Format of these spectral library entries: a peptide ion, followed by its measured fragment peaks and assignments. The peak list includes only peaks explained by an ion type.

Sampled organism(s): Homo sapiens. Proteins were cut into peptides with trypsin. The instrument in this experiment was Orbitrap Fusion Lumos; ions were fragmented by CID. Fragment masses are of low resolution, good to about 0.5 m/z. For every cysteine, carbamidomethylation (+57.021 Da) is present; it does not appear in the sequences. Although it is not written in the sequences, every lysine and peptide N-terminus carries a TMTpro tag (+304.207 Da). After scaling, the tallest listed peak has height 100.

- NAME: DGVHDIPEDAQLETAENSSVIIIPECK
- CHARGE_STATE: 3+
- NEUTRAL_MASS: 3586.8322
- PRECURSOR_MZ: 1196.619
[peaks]
1376.46 ... 100 = b23 2+
1319.94 ... 64 = b22 2+
837.37 ... 63 = y4
1263.52 ... 46 = b21 2+
950.46 ... 20 = y5
838.41 ... 17 = y4 13C
1176.59 ... 13 = y7
1063.53 ... 12 = y6
941.39 ... 11 = b6
1177.63 ... 7 = y7 13C
1206.74 ... 6 = b20 2+
951.61 ... 6 = y5 13C
1362.67 ... 5 = y9
1157.14 ... 5 = b19 2+
1282.62 ... 4 = b9
942.49 ... 4 = b6 13C
828.44 ... 4 = b5
1064.53 ... 4 = y6 13C
1069.89 ... 3 = b17 2+
1585.28 ... 3 = y26 2+
939.59 ... 3 = b15-H2O 2+
1324.30 ... 3 = y21 2+
1013.15 ... 3 = b16 2+
1594.62 ... 2 = b12
1283.59 ... 2 = b9 13C
1113.62 ... 2 = b18 2+
420.20 ... 1 = b1
1363.83 ... 1 = y9 13C
Confidence: 99%